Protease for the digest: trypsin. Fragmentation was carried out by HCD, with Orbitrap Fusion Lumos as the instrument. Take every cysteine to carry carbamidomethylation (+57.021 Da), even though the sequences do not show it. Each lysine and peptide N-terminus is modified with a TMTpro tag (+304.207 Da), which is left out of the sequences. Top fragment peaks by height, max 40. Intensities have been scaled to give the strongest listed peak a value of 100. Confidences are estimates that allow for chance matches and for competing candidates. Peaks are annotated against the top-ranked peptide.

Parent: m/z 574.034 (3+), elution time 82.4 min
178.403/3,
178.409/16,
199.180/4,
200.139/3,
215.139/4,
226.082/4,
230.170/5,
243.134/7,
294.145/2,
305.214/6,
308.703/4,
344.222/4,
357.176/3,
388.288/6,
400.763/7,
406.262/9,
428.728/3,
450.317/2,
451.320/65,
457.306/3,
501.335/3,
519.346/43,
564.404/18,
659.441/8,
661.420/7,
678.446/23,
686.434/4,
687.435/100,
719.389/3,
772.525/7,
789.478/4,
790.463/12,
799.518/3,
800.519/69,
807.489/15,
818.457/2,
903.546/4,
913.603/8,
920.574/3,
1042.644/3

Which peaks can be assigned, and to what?
451.320 is y1; 564.404 is y2; 678.446 is y3; 807.489 is y4; 920.574 is y5; 406.262 is b1; 519.346 is b2; 687.435 is b4; 800.519 is b5; 913.603 is b6; 1042.644 is b7; 661.420 is y3-NH3; 789.478 is y4-H2O; 790.463 is y4-NH3; 903.546 is y5-NH3; 501.335 is b2-H2O; 659.441 is a4; 772.525 is a5; 215.139 is internal-LE-CO; 243.134 is internal-LE; 357.176 is internal-LEN; 305.214 is tag ion

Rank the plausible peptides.
TLPALLENLK
Conf.: 0.99